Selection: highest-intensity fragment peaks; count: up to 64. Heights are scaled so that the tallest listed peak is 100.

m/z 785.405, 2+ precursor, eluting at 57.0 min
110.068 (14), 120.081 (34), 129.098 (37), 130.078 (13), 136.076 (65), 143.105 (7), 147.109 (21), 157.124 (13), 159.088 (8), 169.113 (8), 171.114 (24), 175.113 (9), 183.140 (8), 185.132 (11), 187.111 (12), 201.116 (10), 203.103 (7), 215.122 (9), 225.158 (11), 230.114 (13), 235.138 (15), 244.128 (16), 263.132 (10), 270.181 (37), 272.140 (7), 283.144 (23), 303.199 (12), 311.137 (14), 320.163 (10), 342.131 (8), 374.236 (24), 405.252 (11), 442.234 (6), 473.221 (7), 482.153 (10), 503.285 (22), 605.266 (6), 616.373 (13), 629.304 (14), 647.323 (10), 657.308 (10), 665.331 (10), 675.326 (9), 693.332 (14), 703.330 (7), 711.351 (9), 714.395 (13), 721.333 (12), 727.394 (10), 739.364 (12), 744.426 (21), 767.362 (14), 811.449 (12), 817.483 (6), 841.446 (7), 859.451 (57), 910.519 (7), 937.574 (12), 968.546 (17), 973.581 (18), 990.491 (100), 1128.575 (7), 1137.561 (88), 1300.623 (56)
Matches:
- LGVYFMDQIEAGVK [confident, 99%]
Mods: none; Calculated monoisotopic mass: 1568.7909 Da; Explained intensity: 56%; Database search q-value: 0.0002; Termini: one end was not made by the enzyme; Residues whose order the peaks leave open: L1-G2, G12-K14
Peak identities:
110.068 14 unknown
120.081 34 imm F
129.098 37 unknown
130.078 13 unknown
136.076 65 imm Y
143.105 7 unknown
147.109 21 unknown
157.124 13 unknown
159.088 8 unknown
169.113 8 unknown
171.114 24 b2+
175.113 9 unknown
183.140 8 unknown
185.132 11 unknown
187.111 12 unknown
201.116 10 unknown
203.103 7 unknown
215.122 9 unknown
225.158 11 unknown
230.114 13 unknown
235.138 15 unknown
244.128 16 unknown
263.132 10 unknown
270.181 37 b3+
272.140 7 unknown
283.144 23 internal YF-CO
303.199 12 y3+
311.137 14 internal YF
320.163 10 internal GVY
342.131 8 unknown
374.236 24 y4+
405.252 11 unknown
442.234 6 unknown
473.221 7 unknown
482.153 10 unknown
503.285 22 y5+
605.266 6 unknown
616.373 13 y6+
629.304 14 unknown
647.323 10 unknown
657.308 10 unknown
665.331 10 unknown
675.326 9 unknown
693.332 14 b6-H2O+
703.330 7 unknown
711.351 9 b6+
714.395 13 unknown
721.333 12 unknown
727.394 10 y7-NH3+
739.364 12 unknown
744.426 21 y7+
767.362 14 unknown
811.449 12 unknown
817.483 6 unknown
841.446 7 y8-H2O+
859.451 57 y8+
910.519 7 unknown
937.574 12 unknown
968.546 17 unknown
973.581 18 unknown
990.491 100 y9+
1128.575 7 unknown
1137.561 88 y10+
1300.623 56 y11+

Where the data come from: Digested with trypsin.